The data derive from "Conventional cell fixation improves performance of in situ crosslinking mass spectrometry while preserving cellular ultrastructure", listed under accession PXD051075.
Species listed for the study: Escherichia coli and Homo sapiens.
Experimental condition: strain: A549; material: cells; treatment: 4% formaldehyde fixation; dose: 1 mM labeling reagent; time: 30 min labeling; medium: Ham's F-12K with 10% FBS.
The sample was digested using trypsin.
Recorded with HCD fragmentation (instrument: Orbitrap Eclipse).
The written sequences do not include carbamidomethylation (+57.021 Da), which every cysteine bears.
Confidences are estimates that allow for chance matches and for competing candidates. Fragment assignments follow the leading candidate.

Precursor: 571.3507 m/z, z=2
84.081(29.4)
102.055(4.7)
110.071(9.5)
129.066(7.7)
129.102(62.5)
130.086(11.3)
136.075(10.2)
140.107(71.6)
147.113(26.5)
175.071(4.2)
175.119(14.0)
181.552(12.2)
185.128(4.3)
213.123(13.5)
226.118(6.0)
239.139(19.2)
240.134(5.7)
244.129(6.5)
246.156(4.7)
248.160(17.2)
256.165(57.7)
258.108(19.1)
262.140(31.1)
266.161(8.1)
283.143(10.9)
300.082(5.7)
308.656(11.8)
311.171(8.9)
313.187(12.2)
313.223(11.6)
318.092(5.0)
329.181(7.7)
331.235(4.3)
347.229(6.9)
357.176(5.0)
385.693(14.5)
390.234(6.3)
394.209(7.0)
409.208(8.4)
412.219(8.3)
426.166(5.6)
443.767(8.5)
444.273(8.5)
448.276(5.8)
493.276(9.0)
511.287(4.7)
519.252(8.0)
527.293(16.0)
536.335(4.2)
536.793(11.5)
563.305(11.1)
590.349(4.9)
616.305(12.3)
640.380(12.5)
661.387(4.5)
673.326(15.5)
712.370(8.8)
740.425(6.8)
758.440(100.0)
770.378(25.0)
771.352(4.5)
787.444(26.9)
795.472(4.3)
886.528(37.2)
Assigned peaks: {"y1 +K": 147.11, "y2 +T": 248.16, "y3 +V": 347.23, "y7": 758.44, "b3 +AKL": 313.22, "b8": 795.47, "y1-18": 129.10, "y1-17": 130.09, "y7-18": 740.43, "imm(K-17)": 84.08}
Top candidate: AKLANPSIVTK (probable, 90%)
Theoretical neutral mass: 1140.6867 Da
Cleavages seen: 5 of 10
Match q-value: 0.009
Species: Homo sapiens
Precursor neutral mass: 1140.687 Da
Probable second peptide in the scan: GPHHLDNSSPGPGSEAR, charge 3, m/z 572.27; its peaks: y1 175.12, y2 246.16, y5 519.25, y6 616.31, y7 673.33, y8 770.38, b7 771.35